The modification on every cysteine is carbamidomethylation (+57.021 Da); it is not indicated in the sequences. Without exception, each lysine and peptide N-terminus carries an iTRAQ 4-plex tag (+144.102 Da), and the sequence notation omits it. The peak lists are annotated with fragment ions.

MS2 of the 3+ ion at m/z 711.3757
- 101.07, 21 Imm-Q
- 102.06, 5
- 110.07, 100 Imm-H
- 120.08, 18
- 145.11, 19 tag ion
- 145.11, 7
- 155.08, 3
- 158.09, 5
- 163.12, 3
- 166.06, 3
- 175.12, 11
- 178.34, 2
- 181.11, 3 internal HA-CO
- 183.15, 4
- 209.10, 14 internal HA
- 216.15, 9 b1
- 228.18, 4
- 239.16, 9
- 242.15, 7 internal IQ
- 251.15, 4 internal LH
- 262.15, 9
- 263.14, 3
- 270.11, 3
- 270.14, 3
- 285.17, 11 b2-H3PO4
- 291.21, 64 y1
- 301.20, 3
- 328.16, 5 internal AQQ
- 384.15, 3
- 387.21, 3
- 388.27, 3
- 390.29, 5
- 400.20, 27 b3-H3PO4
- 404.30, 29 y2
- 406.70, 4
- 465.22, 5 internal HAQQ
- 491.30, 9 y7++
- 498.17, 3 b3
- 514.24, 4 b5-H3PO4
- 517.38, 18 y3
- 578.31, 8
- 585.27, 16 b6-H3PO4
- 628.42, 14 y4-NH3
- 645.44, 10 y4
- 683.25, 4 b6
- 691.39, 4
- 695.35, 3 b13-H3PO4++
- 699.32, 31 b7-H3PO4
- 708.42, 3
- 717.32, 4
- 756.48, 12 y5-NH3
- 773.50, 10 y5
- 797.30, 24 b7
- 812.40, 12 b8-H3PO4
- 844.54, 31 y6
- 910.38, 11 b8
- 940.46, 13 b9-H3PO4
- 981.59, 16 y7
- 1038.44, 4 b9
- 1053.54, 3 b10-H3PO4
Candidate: AS[Phospho]DGGANIQLHAQQLLK
Estimated probability: 99%
Modified residues: phosphorylation on S2
Monoisotopic mass: 2131.1031 Da
Share of listed intensity explained: 81%
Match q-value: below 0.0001
Source protein: Serine/threonine-protein kinase SIK3 (Sik3, Q6P4S6)
Order not shown by the fragments: S2-D3, G4-A6

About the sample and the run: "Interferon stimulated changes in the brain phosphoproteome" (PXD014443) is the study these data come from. The biological material was derived from Mus musculus. Recorded for this sample: material: primary astrocytes; extract: singly phosphorylated peptides; fraction: 2. Proteins were proteolysed with trypsin. Acquired on Q Exactive.